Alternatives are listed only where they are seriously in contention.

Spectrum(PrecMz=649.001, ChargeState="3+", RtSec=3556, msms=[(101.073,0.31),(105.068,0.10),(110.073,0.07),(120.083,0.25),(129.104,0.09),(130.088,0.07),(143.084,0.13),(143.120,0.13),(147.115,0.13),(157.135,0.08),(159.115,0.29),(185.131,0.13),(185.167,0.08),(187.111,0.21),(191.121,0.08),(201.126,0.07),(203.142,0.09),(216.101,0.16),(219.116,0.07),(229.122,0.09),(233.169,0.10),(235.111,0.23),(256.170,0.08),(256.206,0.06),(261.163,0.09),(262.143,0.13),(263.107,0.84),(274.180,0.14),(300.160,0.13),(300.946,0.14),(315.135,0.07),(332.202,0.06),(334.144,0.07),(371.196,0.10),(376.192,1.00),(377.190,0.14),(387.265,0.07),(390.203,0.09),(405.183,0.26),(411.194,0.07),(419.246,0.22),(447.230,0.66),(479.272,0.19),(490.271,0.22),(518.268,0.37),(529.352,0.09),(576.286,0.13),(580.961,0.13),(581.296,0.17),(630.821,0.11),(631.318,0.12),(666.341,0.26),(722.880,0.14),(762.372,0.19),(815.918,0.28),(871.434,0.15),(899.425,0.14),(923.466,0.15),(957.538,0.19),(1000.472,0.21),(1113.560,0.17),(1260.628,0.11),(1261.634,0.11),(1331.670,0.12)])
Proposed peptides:
  VSQGEIAFLTHWWQDK (confidence 99%)
Monoisotopic mass: 1943.9530 Da
Share of listed intensity explained: 39%
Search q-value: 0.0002
Precursor neutral mass: 1943.981 Da
Matched peaks: 101.073 is imm Q | 110.073 is imm H | 120.083 is imm F | 129.104 is y1-H2O+ | 130.088 is y1-NH3+ | 147.115 is y1+ | 159.115 is a2+ | 187.111 is b2+ | 262.143 is y2+ | 300.160 is internal-GEI | 315.135 is internal-QGE | 332.202 is internal-IAF | 371.196 is internal-GEIA | 390.203 is y3+ | 576.286 is y4+ | 630.821 is y9++ | 631.318 is y9++ M+1 | 666.341 is y10++ | 722.880 is y11++ | 762.372 is y5+ | 815.918 is y13++ | 871.434 is y14-NH3++ | 899.425 is y6+ | 923.466 is y15++ | 1000.472 is y7+ | 1113.560 is y8+ | 1260.628 is y9+ | 1261.634 is y9+ M+1 | 1331.670 is y10+

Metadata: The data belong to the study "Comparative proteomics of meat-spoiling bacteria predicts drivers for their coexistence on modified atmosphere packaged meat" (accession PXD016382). Recorded for this sample: material: bacterial cells; medium: meat simulation medium; time: exponential growth phase. The peptides result from digestion with trypsin. The fragmentation method was HCD, and the measurements were made on Q Exactive HF-X.